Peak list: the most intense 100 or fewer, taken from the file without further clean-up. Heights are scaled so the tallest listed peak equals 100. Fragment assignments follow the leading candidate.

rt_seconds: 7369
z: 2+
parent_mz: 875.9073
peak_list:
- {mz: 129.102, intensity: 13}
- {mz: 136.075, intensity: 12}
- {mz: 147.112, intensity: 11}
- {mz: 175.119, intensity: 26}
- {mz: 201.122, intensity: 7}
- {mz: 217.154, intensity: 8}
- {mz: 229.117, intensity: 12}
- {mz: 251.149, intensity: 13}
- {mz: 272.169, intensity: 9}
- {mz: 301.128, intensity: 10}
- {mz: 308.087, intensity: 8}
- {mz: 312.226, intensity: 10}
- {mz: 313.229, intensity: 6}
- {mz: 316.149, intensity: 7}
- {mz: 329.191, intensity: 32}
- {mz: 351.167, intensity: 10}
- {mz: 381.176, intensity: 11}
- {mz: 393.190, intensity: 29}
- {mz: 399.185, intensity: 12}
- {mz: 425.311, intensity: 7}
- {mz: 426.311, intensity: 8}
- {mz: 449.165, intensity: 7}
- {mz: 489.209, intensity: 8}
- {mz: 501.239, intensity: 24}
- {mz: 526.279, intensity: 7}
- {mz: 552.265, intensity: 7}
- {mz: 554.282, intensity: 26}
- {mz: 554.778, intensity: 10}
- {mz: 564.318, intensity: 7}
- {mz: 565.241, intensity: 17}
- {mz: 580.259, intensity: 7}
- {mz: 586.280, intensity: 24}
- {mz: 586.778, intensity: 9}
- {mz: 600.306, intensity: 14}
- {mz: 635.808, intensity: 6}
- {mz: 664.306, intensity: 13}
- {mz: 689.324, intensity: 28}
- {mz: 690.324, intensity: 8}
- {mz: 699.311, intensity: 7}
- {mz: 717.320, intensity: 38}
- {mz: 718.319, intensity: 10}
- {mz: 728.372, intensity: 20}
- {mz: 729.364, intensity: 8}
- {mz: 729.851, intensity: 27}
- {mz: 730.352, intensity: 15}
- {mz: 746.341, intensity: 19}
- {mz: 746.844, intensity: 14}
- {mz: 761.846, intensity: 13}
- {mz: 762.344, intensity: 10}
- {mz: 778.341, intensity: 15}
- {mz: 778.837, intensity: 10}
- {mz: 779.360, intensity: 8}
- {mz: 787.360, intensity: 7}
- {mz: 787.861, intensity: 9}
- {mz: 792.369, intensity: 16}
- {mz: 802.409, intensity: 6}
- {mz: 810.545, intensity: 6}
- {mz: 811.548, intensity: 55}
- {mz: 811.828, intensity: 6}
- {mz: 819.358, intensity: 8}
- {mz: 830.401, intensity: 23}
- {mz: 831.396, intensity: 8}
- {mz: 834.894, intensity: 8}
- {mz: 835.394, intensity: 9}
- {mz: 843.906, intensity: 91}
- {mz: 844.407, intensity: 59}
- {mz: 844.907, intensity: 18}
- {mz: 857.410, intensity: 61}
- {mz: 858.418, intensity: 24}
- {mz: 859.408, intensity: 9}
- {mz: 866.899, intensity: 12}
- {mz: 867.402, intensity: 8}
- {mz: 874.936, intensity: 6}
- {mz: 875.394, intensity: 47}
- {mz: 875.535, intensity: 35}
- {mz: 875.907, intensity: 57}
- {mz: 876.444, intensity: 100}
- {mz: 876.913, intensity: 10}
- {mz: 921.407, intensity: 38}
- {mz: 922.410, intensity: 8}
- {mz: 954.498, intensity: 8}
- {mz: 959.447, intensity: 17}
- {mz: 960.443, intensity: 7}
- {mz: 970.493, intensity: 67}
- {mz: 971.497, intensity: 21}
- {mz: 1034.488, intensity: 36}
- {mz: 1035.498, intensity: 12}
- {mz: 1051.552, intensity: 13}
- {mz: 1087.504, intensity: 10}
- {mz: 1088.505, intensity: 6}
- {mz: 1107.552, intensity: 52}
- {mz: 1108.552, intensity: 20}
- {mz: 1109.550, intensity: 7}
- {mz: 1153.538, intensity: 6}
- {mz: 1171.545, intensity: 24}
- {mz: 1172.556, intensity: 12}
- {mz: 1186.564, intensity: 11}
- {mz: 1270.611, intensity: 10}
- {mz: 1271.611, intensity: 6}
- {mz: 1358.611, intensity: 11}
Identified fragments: 175.119 (y1); 393.190 (y3); 565.241 (y5); 664.306 (y6); 792.369 (y7); 921.407 (y8); 1034.488 (y9); 1171.545 (y10); 586.280 (y10^2); 761.846 (y13^2); 819.358 (y14^2); 229.117 (b2); 316.149 (b3); 580.259 (b5); 717.320 (b6); 830.401 (b7); 959.447 (b8); 1087.504 (b9); 1186.564 (b10); 1358.611 (b12); 329.191 (y3-64); 501.239 (y5-64); 600.306 (y6-64); 857.410 (y8-64); 970.493 (y9-64); 1107.552 (y10-64); 1153.538 (y10-18); 554.282 (y10-64^2); 1270.611 (y11-64); 729.851 (y13-64^2); 787.360 (y14-64^2); 399.185 (b4-18); 699.311 (b6-18); 201.122 (a2); 552.265 (a5); 689.324 (a6); 802.409 (a7); 843.906 (p-64^2); 866.899 (p-18^2); 875.907 (p^2); 489.209 (int(STYH)); 136.075 (imm Y); 586.778 (y10^2+i); 690.324 (a6+i); 718.319 (b6+i); 730.352 (y13-64^2+i); 762.344 (y13^2+i); 787.861 (y14-64^2+i); 844.407 (p-64^2+i); 844.907 (p-64^2+2i); 858.418 (y8-64+i); 867.402 (p-18^2+i); 922.410 (y8+i); 960.443 (b8+i); 971.497 (y9-64+i); 1035.498 (y9+i); 1088.505 (b9+i); 1108.552 (y10-64+i); 1109.550 (y10-64+2i); 1172.556 (y10+i); 1271.611 (y11-64+i)
Best match: IDSTYHLEQVGDAM[Oxidation]R - near certain
Molecular formula: C73H115N21O27S | Error: +0.5 ppm | Intensity explained: 68% | Species: Danio rerio | Observed mass: 1749.800 Da | Order not fixed by the main ion series: T4-Y5, G11-D12, A13-M14

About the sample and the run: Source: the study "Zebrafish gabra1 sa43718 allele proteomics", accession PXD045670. The sample comes from Danio rerio. Proteomics of whole brain homogenates from zebrafish larvae carrying the gabra1 sa43718 nonsense allele compared with wildtype siblings. Pools of nine brains per genotype with two biological replicates were analysed to find proteins with abnormal expression after loss of gabra1 function. The sample: material: whole brain homogenate. enzyme=trypsin. Analysis was carried out on Q Exactive.